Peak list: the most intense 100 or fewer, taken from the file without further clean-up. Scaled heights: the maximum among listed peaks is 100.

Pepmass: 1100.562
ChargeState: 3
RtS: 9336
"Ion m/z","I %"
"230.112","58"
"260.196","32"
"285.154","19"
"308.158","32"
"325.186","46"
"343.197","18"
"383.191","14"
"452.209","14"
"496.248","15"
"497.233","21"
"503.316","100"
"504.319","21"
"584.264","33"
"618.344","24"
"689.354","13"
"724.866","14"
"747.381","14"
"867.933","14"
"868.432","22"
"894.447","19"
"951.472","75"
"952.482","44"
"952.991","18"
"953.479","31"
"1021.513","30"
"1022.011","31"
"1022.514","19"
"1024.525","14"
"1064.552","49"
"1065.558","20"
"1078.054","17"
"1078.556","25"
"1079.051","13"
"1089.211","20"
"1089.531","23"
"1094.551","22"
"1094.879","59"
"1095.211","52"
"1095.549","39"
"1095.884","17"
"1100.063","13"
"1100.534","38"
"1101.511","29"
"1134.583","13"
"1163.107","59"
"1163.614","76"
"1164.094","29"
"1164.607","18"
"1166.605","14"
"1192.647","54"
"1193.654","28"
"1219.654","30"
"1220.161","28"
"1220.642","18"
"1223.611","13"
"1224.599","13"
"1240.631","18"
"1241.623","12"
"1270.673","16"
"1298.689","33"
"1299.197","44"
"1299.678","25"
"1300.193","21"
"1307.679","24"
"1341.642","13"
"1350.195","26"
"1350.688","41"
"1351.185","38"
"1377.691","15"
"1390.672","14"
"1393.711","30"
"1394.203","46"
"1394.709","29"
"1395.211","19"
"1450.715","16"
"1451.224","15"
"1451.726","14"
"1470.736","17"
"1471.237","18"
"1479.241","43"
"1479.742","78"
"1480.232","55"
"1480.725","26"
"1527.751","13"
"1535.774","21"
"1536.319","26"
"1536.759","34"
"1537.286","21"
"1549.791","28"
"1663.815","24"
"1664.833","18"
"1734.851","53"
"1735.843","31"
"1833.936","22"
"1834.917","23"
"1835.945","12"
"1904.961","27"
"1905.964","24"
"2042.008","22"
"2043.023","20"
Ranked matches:
  QTIGNSCGTIGLIHAVANNQDKLGFEDGSVLK [confident, 99%]
Molecular formula: C141H231N41O48S | Theoretical neutral mass: 3298.6616 Da | Share of listed intensity explained: 82% | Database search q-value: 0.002 | Residues whose order the peaks leave open: Q1-T2, G8-T9, N19-Q20, G28-V30, L31-K32
Matched peaks:
- y2, 260.196
- y5, 503.316
- y6, 618.344
- y7, 747.381
- y8, 894.447
- y9, 951.472
- y10, 1064.552
- y11, 1192.647
- y12, 1307.679
- y14, 1549.791
- y15, 1663.815
- y16, 1734.851
- y16^2, 867.933
- y17, 1833.936
- y18, 1904.961
- y19, 2042.008
- y19^2, 1021.513
- y20^2, 1078.054
- y21^2, 1134.583
- y22^2, 1163.107
- y23^2, 1219.654
- y25^2, 1298.689
- y26^2, 1350.195
- y27^2, 1393.711
- y28^2, 1450.715
- y29^2, 1479.241
- y30^2, 1535.774
- b2, 230.112
- b3, 343.197
- b26^2, 1341.642
- y29-17^2, 1470.736
- b3-18, 325.186
- b4-17, 383.191
- b5-18, 496.248
- b5-17, 497.233
- b6-17, 584.264
- b13-18, 1240.631
- b14-18, 1377.691
- b14-18^2, 689.354
- b15-18^2, 724.866
- b23-17^2, 1166.605
- b27-17^2, 1390.672
- precursor-18^3, 1094.551
- precursor-17^3, 1094.879
- int. IGN, 285.154
- y5+i, 504.319
- y16^2+i, 868.432
- y9+i, 952.482
- y9+2i, 953.479
- y19^2+i, 1022.011
- y19^2+2i, 1022.514
- y10+i, 1065.558
- y20^2+i, 1078.556
- y20^2+2i, 1079.051
- precursor-17^3+i, 1095.211
- precursor-17^3+2i, 1095.549
- precursor-17^3+3i, 1095.884
- y22^2+i, 1163.614
- y11+i, 1193.654
- y23^2+i, 1220.161
- y25^2+i, 1299.197
- y26^2+i, 1350.688
- y26^2+2i, 1351.185
- y27^2+i, 1394.203
- y27^2+2i, 1394.709
- y27^2+3i, 1395.211
- y28^2+i, 1451.224
- y28^2+2i, 1451.726
- y29-17^2+i, 1471.237
- y29^2+i, 1479.742
- y29^2+2i, 1480.232
- y29^2+3i, 1480.725
- y16+i, 1735.843
- y18+i, 1905.964
- y19+i, 2043.023

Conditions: The study's record names Macaca mulatta and Rattus norvegicus. The sample: material: dorsolateral prefrontal cortex; time: 19.5 years of age; age group: aged, low tau phosphorylation; extract: heat-stable fraction, total lysate (unenriched). Digested with trypsin. The instrument in this experiment was Q Exactive.